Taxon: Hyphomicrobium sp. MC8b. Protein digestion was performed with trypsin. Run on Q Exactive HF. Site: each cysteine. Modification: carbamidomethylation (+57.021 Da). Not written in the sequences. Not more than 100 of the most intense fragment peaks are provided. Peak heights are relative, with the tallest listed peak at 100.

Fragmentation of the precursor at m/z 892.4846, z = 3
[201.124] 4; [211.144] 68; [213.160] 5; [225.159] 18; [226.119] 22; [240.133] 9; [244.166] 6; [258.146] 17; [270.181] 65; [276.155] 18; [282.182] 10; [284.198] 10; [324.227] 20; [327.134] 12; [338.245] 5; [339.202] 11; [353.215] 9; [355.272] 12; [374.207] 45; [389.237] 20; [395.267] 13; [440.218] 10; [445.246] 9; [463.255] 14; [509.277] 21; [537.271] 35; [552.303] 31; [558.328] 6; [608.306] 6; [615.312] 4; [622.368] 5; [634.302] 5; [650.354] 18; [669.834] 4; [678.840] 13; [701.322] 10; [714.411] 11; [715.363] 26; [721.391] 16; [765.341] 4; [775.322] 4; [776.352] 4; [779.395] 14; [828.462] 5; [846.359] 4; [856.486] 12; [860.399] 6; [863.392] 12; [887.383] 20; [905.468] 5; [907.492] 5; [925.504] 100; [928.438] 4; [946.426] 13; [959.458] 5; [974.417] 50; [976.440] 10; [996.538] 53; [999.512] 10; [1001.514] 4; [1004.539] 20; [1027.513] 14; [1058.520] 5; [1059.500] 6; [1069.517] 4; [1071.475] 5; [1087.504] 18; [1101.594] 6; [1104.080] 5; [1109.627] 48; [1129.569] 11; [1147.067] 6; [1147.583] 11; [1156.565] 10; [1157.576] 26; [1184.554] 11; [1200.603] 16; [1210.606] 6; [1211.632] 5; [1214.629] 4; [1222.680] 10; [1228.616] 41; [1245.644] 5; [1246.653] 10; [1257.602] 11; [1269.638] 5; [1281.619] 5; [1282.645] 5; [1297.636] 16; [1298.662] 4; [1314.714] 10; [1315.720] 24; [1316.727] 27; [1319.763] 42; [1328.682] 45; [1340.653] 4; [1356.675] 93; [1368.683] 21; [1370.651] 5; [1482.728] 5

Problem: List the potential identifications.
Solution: VGLLSGESREEAQPLLAPLYYIEK [99%]

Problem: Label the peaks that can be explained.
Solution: 258.146 -> y2-H2O; 270.181 -> b3; 276.155 -> y2; 282.182 -> int LAP; 284.198 -> int GLL; 324.227 -> int PLL; 339.202 -> int QPL; 374.207 -> int PLY; 389.237 -> y3; 395.267 -> int PLLA; 440.218 -> int LYY; 445.246 -> int APLY; 463.255 -> y7^2; 537.271 -> int PLYY; 552.303 -> y4; 650.354 -> int PLYYI; 669.834 -> b13-H2O^2; 678.840 -> b13^2; 715.363 -> y5; 779.395 -> int PLYYIE; 907.492 -> y7-H2O; 925.504 -> y7; 996.538 -> y8; 1109.627 -> y9; 1157.576 -> b11; 1210.606 -> b12-H2O; 1228.616 -> b12; 1319.763 -> y11; 1328.682 -> a13; 1356.675 -> b13

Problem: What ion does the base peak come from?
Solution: The identity of the m/z 925.504 peak is y7: the last 7 residues (PLYYIEK), charge 1+.

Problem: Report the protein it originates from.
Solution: Double-transmembrane region domain-containing protein (HYPDE_35473, N0BE26, Hyphomicrobium denitrificans), residues 323 to 346.

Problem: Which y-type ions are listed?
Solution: y2, y3, y4, y5, y7, y8, y9 and y11.